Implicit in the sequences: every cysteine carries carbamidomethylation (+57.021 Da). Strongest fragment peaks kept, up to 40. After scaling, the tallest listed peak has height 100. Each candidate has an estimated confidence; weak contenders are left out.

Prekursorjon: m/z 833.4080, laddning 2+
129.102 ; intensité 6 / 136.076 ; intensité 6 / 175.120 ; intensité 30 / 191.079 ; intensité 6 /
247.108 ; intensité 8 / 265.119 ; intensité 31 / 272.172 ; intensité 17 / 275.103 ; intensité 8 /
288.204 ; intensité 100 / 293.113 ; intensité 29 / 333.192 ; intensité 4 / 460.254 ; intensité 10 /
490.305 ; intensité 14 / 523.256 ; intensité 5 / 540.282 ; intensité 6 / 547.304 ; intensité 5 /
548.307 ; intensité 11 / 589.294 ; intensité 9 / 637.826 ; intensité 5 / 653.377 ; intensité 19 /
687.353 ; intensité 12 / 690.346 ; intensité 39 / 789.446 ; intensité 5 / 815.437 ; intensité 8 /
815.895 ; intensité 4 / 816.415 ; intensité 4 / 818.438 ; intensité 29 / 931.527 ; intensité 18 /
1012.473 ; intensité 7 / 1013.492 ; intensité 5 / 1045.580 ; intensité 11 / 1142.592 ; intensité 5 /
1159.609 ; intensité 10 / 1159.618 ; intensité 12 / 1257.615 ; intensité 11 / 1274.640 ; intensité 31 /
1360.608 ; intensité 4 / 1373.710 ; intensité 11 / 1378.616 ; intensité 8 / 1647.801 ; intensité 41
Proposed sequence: EYVDNNLKTEGDLR (prob. 0.99)
Error: +0.5 ppm
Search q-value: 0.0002
From protein: Small ribosomal subunit protein uS13 (rpsM1, A0ABY3Z4L3)
Order not shown by the fragments: E1-Y2, G11-D12
Assigned peaks: y2 = 288.204 | y6 = 690.346 | y11 = 1274.640 | a2 = 265.119 | y1 = 175.120 | y7 = 818.438 | b2 = 293.113 | y8 = 931.527 | y12^2 = 687.353 | y9 = 1045.580 | y11-NH3 = 1257.615 | y12 = 1373.710 | y10 = 1159.609 | y4 = 460.254 | y5 = 589.294 | b2-H2O = 275.103 | b12 = 1378.616 | imm Y = 136.076 | y11^2 = 637.826 | y10-NH3 = 1142.592 | b12-H2O = 1360.608

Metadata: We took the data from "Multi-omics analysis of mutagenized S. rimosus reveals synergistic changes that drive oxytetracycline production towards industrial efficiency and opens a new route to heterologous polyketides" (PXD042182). This sample is of Streptomyces rimosus subsp. rimosus origin. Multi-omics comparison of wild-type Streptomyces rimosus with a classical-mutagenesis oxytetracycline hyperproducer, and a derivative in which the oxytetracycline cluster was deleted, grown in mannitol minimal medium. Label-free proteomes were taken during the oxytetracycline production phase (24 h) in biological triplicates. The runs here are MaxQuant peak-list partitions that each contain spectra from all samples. Conditions of this sample: material: cells. Proteolytic enzyme: trypsin. Instrument = Q Exactive HF. Peaks come from MaxQuant's processed lists, in which most multiply charged fragments are given as 1+.